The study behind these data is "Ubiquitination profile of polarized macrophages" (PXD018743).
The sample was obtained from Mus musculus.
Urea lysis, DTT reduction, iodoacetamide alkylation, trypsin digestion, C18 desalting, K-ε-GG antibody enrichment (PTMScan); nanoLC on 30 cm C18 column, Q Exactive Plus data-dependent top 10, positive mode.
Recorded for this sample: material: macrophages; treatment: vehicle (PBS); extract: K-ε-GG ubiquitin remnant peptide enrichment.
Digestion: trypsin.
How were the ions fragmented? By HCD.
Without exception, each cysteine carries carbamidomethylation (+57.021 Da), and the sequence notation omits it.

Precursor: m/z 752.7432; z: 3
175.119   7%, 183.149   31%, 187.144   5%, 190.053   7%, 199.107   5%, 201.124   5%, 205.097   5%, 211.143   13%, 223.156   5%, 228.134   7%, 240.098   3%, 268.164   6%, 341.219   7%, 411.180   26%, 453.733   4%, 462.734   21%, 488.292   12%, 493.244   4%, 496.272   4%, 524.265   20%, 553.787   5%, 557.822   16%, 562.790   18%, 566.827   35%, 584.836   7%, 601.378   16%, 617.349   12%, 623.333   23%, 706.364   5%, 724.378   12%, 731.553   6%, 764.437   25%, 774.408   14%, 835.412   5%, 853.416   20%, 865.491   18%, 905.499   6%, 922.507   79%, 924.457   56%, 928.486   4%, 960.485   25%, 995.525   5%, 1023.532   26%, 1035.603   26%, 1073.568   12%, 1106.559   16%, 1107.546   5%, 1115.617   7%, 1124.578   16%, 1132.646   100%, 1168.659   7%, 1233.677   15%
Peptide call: CLHIVTEAVTPLGTYLK[GG]AR
Confidence: confident
Not ruled out: none
Modified residues: a diglycine remnant of ubiquitin on K17
Chemical formula: C100H166N28O29S
Precursor error: -0.8 ppm
Share of listed intensity explained: 84%
Bonds covered: 15 of 18
Observed mass: 2255.208 Da
Annotated peaks: 175.119 is y1 +R, 488.292 is y3 +K[GG]A, 601.378 is y4 +L, 764.437 is y5 +Y, 865.491 is y6 +T, 922.507 is y7 +G, 1035.603 is y8 +L, 1132.646 is y9 +P, 566.827 is y9²⁺, 1233.677 is y10 +T, 617.349 is y10²⁺, 411.180 is b3 +CLH, 524.265 is b4 +I, 623.333 is b5 +V, 724.378 is b6 +T, 853.416 is b7 +E, 924.457 is b8 +A, 462.734 is b8²⁺, 1023.532 is b9 +V, 1124.578 is b10 +T, 562.790 is b10²⁺, 1115.617 is y9-NH3, 557.822 is y9-H2O²⁺, 706.364 is b6-H2O, 835.412 is b7-H2O, 453.733 is b8-H2O²⁺, 1106.559 is b10-H2O, 553.787 is b10-H2O²⁺, 496.272 is a4, 183.149 is internal PL-CO, 199.107 is internal TP, 201.124 is internal VT, 211.143 is internal PL, 268.164 is internal PLG